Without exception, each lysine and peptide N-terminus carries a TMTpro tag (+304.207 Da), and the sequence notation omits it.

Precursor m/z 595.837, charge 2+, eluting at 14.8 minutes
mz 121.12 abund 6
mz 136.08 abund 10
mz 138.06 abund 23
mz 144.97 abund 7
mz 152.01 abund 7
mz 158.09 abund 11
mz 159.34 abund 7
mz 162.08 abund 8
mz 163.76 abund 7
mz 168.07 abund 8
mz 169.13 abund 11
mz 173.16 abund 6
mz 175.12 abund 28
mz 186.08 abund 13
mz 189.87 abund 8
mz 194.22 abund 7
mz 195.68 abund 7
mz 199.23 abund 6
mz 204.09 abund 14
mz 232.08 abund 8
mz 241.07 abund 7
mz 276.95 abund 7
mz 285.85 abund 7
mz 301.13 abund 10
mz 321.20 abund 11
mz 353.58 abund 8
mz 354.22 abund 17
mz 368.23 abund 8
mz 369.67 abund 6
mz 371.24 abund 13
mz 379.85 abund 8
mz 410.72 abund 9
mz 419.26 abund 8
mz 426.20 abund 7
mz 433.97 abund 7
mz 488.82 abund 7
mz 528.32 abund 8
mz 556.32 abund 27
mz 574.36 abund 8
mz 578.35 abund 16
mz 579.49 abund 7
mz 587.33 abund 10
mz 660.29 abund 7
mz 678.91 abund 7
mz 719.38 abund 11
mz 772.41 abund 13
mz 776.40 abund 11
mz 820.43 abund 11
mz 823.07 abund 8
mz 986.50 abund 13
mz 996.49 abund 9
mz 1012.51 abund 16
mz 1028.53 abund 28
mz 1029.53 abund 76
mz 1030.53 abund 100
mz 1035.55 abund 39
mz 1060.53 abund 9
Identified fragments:
| m/z | ion |
|---|---|
| 175.12 | y1 +R |
| 371.24 | y3 +PV |
| 772.41 | y6 +HYT |
| 419.26 | b1 +N |
| 556.32 | b2 +H |
| 719.38 | b3 +Y |
| 820.43 | b4 +T |
| 410.72 | b4++ |
| 158.09 | y1-NH3 |
| 354.22 | y3-NH3 |
| 528.32 | a2 |
| 587.33 | prec-NH3++ |
| 136.08 | Y immonium |
Sequence: NHYTPVR
Probability: 90%
Competing matches: -
Modified residues: only the fixed ones | Calculated monoisotopic mass: 1189.6528 Da | Matched intensity: 23% | Cleavages seen: 5 of 6 | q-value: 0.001 | Measured neutral mass: 1189.659 Da | Residues the ladder does not order: P5-V6

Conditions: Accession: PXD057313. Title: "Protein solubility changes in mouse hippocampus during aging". Species sampled: Mus musculus. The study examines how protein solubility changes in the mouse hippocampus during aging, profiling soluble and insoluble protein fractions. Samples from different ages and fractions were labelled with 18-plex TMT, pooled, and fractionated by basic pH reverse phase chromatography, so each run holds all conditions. Proteins were proteolysed with trypsin. MS2 spectra: HCD, acquired on Orbitrap Exploris 480.